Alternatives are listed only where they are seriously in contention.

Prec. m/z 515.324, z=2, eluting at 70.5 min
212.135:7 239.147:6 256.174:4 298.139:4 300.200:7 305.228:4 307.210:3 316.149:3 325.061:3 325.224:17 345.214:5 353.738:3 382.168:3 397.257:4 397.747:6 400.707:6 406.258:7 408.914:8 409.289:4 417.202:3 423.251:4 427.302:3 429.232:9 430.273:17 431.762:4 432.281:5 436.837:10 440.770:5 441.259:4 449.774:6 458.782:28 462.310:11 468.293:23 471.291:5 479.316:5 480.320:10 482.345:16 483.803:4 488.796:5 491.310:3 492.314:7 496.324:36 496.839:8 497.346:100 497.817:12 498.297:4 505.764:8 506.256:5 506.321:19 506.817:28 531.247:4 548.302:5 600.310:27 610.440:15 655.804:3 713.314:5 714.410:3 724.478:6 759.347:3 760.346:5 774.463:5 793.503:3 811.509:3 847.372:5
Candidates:
  VRLLKNSSL	confident, 99%
Modifications: none | Elemental formula: C45H84N14O13 | Calculated monoisotopic mass: 1028.6342 Da | Backbone bonds with an ion: 6 of 8 | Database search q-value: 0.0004 | From protein: Ubiquitin carboxyl-terminal hydrolase 40 (USP40, Q9NVE5) | Protein positions: 407-415 | Species: Homo sapiens
Peak assignments: y5+ at 548.302 | y7+ at 774.463 | b2+ at 256.174 | b4+ at 482.345 | b5+ at 610.440 | b6+ at 724.478 | b7+ at 811.509 | b7++ at 406.258 | b8++ at 449.774 | b2-NH3+ at 239.147 | b6-H2O++ at 353.738 | b7-H2O+ at 793.503 | b7-H2O++ at 397.257 | b7-NH3++ at 397.747 | b8-H2O++ at 440.770 | b8-NH3++ at 441.259 | p-H2O++ at 506.321 | p-NH3++ at 506.817

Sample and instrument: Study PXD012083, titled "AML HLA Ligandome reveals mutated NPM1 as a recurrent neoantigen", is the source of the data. The sample analysed here came from Homo sapiens. Experimental condition: material: peripheral blood mononuclear cells; clinical group: acute myeloid leukemia; extract: HLA-bound peptides (immunoprecipitation). Digestion enzyme: none used. Which fragmentation method? CID.